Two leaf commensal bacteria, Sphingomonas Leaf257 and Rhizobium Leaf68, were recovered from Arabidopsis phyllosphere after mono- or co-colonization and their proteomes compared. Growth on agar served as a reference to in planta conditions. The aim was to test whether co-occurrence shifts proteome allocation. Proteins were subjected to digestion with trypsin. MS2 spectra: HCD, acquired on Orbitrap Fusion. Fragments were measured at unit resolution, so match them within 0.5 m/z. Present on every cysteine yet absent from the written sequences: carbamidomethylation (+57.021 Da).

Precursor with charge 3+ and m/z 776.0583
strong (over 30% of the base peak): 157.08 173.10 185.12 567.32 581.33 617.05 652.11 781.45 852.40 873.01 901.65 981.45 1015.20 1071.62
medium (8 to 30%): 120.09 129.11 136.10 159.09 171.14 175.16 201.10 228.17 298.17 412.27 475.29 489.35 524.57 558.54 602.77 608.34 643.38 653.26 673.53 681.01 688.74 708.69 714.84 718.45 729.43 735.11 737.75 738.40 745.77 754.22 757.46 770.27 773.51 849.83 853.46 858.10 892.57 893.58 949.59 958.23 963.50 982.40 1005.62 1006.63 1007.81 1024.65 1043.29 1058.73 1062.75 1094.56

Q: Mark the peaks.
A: Imm-F at 120.09, a2 or y1-H2O at 157.08, y1 at 175.16, b2 at 185.12, b3 at 298.17, b4 at 412.27, y5 at 581.33, b12 2+ at 617.05, y12 2+ at 652.11, b13 2+ at 673.53, y14 2+ at 754.22, p-H2O 3+ at 770.27, b15 2+ at 773.51, y7 at 781.45, y8 at 852.40, y8 isotope at 853.46, y16 2+ at 873.01, y17 2+ at 901.65, y18 2+ at 958.23, y9 at 981.45, y9 isotope at 982.40, y19 2+ at 1015.20, b10 at 1024.65, y20 2+ at 1071.62, y10 at 1094.56

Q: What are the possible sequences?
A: ALLNLGHTFGHALEAEAGFSDR
Confidence: secure

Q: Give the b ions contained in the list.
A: b2, b3, b4, b10, b12, b13 and b15.

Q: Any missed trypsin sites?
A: None.